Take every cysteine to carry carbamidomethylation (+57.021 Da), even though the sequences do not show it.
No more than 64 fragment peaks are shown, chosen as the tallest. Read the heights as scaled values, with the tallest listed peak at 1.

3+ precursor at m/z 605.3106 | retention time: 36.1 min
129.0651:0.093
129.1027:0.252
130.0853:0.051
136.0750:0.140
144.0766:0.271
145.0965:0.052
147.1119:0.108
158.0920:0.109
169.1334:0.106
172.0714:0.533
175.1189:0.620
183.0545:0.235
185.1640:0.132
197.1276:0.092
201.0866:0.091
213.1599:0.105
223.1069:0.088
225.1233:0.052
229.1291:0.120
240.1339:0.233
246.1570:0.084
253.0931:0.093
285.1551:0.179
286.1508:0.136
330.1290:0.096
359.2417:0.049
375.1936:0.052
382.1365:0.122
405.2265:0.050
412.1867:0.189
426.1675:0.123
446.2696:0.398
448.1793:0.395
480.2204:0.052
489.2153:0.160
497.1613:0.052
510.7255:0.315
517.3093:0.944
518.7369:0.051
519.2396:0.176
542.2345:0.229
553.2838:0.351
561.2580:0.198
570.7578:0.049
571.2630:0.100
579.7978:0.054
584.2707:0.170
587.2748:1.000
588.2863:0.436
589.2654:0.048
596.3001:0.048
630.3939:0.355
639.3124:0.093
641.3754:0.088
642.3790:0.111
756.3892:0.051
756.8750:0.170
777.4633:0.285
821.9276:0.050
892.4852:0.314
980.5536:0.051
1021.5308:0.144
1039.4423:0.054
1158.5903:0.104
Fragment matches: 144.0766 (a_1+), 158.0920 (y_1-NH3+), 172.0714 (b_1+), 175.1189 (y_1+), 229.1291 (y_2-NH3+), 246.1570 (y_2+), 253.0931 (int(DH)), 285.1551 (b_2+), 359.2417 (y_3+), 382.1365 (int(DHE)), 446.2696 (y_4+), 497.1613 (int(DHED)), 510.7255 (b_8-NH3++), 517.3093 (y_5+), 519.2396 (b_8++), 579.7978 (y_10++), 630.3939 (y_6+), 639.3124 (b_5-NH3+), 756.3892 (y_13-H2O++), 756.8750 (y_13-NH3++), 777.4633 (y_7+), 821.9276 (y_14++), 892.4852 (y_8+), 1021.5308 (y_9+), 1158.5903 (y_10+)
Possible identities:
1. (carb)-QLQKDHEDFLASLAR: 99%
Molecular formula: C78H124N24O26
Error: -1.0 ppm
Bonds covered: 12 of 14
Stretches of unproven order: Q3-D5

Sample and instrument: This sample is of Homo sapiens origin. Conditions of this sample: material: lung tissue; clinical group: adjacent non-tumor lung; method: label-free LC-MS/MS, Q Exactive, basic reversed-phase fractionation; fraction: bRPLC fraction 10. The sample was digested using trypsin. The technique used to fragment the peptides was HCD.